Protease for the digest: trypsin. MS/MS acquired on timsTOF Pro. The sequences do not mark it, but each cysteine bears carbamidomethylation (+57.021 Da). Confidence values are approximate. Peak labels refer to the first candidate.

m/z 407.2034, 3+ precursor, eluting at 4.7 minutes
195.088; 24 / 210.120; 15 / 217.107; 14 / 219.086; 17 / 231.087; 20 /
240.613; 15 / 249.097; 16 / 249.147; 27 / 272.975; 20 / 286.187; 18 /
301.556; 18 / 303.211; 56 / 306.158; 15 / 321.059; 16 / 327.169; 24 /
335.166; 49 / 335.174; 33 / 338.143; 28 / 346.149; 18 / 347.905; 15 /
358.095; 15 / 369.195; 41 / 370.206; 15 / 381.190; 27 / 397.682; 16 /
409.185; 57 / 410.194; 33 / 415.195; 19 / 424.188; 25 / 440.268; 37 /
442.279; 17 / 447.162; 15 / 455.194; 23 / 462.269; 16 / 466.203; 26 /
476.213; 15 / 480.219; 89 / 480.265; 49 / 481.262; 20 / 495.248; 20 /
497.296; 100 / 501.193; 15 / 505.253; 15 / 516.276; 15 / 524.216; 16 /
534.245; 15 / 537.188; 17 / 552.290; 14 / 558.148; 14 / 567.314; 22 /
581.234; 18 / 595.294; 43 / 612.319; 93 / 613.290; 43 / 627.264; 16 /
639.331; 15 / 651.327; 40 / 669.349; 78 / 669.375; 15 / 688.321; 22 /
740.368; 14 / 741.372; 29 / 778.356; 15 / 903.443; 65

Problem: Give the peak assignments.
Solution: 303.211 = y2; 440.268 = y3; 497.296 = y4; 249.147 = y4^2+; 612.319 = y5; 669.349 = y6; 335.174 = y6^2+; 740.368 = y7; 409.185 = b4; 480.219 = b5; 240.613 = b5^2+; 286.187 = y2-17; 480.265 = y4-17; 595.294 = y5-17; 338.143 = internal AHE

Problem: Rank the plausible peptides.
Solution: AAHEAAGN[Deamidated]GHRK
P(correct): 0.99

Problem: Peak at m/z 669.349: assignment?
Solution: Assignment for m/z 669.349: y6, i.e. the last 6 residues (GNGHRK), charge 1+.

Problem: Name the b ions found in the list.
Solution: b4 and b5.